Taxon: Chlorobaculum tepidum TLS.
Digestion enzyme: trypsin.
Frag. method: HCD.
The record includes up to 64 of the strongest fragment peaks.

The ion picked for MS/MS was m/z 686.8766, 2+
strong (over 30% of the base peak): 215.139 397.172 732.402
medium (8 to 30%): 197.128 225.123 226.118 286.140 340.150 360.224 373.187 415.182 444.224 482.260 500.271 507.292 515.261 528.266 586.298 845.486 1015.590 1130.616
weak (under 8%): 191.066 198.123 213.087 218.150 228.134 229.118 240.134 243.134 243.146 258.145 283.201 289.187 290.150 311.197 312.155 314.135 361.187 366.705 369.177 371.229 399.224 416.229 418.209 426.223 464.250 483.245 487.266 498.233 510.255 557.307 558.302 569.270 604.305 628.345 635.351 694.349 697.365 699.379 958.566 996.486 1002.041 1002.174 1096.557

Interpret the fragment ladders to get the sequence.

Neutral precursor mass: 1371.739 Da, from m/z 686.8766 at charge 2+.

y-ion series, C-terminus onward, starting at 19.018 (water plus a proton):
y2 218.150: +199.132 = possibly A + K (order not shown)
y3 289.187: +71.037 = A
y4 360.224: +71.037 = A
y5 507.292: +147.068 = F
y6 635.351: +128.059 = Q
y7 732.402: +97.051 = P
y8 845.486: +113.084 = L/I
y9 958.566: +113.080 = L/I
y10 1015.590: +57.024 = G
y11 1130.616: +115.026 = D
Step from the last y ion to MH+: 242.13 = possibly E + L/I, or K + N (order not shown)

Starting from a proton (1.007), the b series reads from the N-terminus:
b2 243.134: +242.127 = possibly E + L/I, or K + N (order not shown)
b4 415.182: +172.048 = possibly D + G (order not shown)
b5 528.266: +113.084 = L/I

Putting the steps together: (242.127 Da)DGLLPQFAA(199.132 Da). This is not a full sequence. Each L may be isoleucine.

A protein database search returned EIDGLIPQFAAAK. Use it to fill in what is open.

EI weighs 242.127, for the gap of 242.127.
AK weighs 199.132, for the gap of 199.132.
Its calculated mass is 1371.740 Da, and the precursor gives 1371.739.

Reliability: 99%
Interpreted peaks: 198.123 -> internal PQ-CO, 215.139 -> a2, 218.150 -> y2, 225.123 -> b2-H2O, 226.118 -> internal PQ, 229.118 -> internal ID, 243.134 -> b2, 286.140 -> internal IDG, 289.187 -> y3, 290.150 -> internal FAA, 340.150 -> b3-H2O, 360.224 -> y4, 361.187 -> internal FAAA, 366.705 -> y7²⁺, 373.187 -> internal PQF, 397.172 -> b4-H2O, 399.224 -> internal IDGL, 415.182 -> b4, 418.209 -> internal QFAA, 444.224 -> internal PQFA, 500.271 -> a5, 507.292 -> y5, 510.255 -> b5-H2O, 515.261 -> internal PQFAA, 528.266 -> b5, 586.298 -> internal PQFAAA, 635.351 -> y6, 732.402 -> y7, 845.486 -> y8, 958.566 -> y9, 1015.590 -> y10, 1130.616 -> y11